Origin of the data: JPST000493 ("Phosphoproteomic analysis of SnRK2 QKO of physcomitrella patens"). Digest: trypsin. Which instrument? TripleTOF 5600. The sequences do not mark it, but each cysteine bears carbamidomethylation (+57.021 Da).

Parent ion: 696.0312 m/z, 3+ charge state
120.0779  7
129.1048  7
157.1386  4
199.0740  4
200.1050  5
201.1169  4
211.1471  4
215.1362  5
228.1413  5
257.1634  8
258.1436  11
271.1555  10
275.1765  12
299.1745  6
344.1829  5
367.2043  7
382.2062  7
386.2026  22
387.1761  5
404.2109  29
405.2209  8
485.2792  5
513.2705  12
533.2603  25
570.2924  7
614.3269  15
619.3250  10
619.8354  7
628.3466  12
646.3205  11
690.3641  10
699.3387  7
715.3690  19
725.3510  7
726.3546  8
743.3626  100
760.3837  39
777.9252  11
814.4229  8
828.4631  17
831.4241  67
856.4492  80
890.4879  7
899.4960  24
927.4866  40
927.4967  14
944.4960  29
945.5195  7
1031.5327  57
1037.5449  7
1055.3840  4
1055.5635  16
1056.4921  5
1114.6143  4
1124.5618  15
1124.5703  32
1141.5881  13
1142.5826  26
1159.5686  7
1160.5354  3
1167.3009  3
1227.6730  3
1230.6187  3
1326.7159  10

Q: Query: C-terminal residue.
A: The residue is lysine (K).

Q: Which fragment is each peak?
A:
275.1765 y(2)
404.2109 y(3)
533.2603 y(4)
760.3837 y(6)
831.4241 y(7)
944.4960 y(8)
1031.5327 y(9)
1230.6187 y(11)
271.1555 b(2)
513.2705 b(4)
614.3269 b(5)
743.3626 b(6)
856.4492 b(7)
927.4866 b(8)
1055.5635 b(9)
1142.5826 b(10)
628.3466 b(11)++
1326.7159 b(12)
257.1634 y(2)-H2O
258.1436 y(2)-NH3
386.2026 y(3)-H2O
1141.5881 y(10)-H2O
367.2043 b(3)-NH3
725.3510 b(6)-H2O
726.3546 b(6)-NH3
1037.5449 b(9)-H2O
1124.5703 b(10)-H2O
619.3250 b(11)-H2O++
715.3690 a(6)
828.4631 a(7)
899.4960 a(8)
690.3641 p-NH3+++
200.1050 internal AQ
299.1745 internal LAN
344.1829 internal IET

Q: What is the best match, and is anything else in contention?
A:
1. NRIETELAQSLANLEEQK, 0.99

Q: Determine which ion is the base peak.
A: At m/z 743.3626: b(6), corresponding to the first 6 residues (NRIETE), charge 1+.

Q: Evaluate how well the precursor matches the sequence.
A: m/z calculated: 696.0307. Resulting error: +0.7 ppm.

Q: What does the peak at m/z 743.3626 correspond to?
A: m/z 743.3626 corresponds to b(6), i.e. the first 6 residues (NRIETE), charge 1+.